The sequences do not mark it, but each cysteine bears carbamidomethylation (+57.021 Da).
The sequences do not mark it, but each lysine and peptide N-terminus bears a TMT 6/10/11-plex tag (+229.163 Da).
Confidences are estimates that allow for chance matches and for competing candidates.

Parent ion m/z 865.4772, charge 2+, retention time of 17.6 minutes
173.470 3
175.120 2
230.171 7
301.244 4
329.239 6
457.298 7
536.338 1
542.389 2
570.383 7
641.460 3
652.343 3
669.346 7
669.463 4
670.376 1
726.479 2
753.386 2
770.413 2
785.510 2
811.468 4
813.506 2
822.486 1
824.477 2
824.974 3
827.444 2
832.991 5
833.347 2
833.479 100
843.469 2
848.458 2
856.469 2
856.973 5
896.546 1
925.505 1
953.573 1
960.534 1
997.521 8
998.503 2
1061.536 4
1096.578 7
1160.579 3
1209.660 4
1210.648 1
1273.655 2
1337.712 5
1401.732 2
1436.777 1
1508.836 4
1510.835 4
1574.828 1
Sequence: VQIVGSM(ox)TPPGSVGR [confident]
Mods: oxidation on M7
Precursor mass error: +0.2 ppm
Bonds covered: 8 of 14
Observed mass: 1728.940 Da
Fragment ions: 175.120: y1, 230.171: intact tag, 301.244: a1, 329.239: b1, 457.298: b2, 542.389: a3, 570.383: b3, 641.460: a4, 652.343: y7-NH3, 669.463: b4, 726.479: b5, 753.386: y8-NH3, 770.413: y8, 785.510: a6, 813.506: b6, 833.479: p-CH4SO++, 856.469: p-H2O++, 856.973: p-NH3++, 896.546: b7-CH4SO, 960.534: b7, 1096.578: y12-CH4SO, 1160.579: y12, 1209.660: y13-CH4SO, 1273.655: y13, 1401.732: y14

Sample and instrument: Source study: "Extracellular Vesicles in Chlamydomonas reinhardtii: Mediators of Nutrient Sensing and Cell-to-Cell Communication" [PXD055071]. The analysed material came from Chlamydomonas reinhardtii. The sample: material: extracellular vesicles from culture medium. Enzymatic digestion was performed using trypsin. The mass spectrometer used was Orbitrap Fusion, with HCD as the fragmentation method.